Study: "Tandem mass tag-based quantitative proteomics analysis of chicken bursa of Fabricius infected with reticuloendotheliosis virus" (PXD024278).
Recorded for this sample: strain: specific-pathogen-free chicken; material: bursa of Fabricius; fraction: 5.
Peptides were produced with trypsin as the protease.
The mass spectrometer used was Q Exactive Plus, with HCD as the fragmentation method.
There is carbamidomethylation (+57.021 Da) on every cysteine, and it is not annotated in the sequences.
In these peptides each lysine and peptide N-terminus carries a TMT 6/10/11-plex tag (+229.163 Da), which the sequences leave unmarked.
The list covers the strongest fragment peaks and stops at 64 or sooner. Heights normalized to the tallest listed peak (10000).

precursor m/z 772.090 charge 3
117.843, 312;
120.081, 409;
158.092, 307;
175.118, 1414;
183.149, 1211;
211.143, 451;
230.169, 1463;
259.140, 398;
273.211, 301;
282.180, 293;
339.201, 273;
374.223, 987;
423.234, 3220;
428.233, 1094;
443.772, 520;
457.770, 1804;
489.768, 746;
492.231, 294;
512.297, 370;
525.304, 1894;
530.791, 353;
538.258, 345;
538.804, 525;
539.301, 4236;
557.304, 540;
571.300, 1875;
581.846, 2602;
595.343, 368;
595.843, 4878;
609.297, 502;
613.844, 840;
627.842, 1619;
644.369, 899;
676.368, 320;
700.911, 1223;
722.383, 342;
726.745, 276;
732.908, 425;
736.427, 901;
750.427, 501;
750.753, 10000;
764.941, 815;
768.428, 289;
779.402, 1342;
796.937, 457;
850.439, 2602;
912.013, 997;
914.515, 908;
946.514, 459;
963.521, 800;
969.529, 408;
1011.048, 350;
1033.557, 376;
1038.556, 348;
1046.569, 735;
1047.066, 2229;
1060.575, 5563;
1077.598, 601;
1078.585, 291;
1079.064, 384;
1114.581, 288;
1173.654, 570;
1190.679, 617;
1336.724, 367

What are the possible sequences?
M[+15.9949]DKEYLPIAGLADFTR
Est. probability: 99%

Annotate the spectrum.
immonium F: 120.081
y1-NH3: 158.092
y1: 175.118
intact tag: 230.169
y2-NH3: 259.140
PIA internal: 282.180
PIAG internal: 339.201
y3: 423.234
b2-CH4SO: 428.233
b4^2: 489.768
b2: 492.231
y10^2: 530.791
y4: 538.258
b5^2: 571.300
y5: 609.297
b6^2: 627.842
b7^2: 676.368
y6: 722.383
b8^2: 732.908
prec-CH4SO^3: 750.753
b9^2: 768.428
y7: 779.402
b10^2: 796.937
y8: 850.439
y14^2: 912.013
b13^2: 946.514
y9: 963.521
y15^2: 969.529
b14-H2O^2: 1011.048
y10: 1060.575
b5-CH4SO: 1077.598
y11: 1173.654
b6-CH4SO: 1190.679
y12: 1336.724

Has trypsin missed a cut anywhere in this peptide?
n = 1; after K3.

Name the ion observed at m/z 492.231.
m/z 492.231 corresponds to b2, i.e. the first 2 residues (MD), charge 1+.

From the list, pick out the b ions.
b2, b4, b5, b6, b7, b8, b9, b10 and b13.

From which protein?
Aspartate aminotransferase, mitochondrial (GOT2, P00508), residues 85 to 100.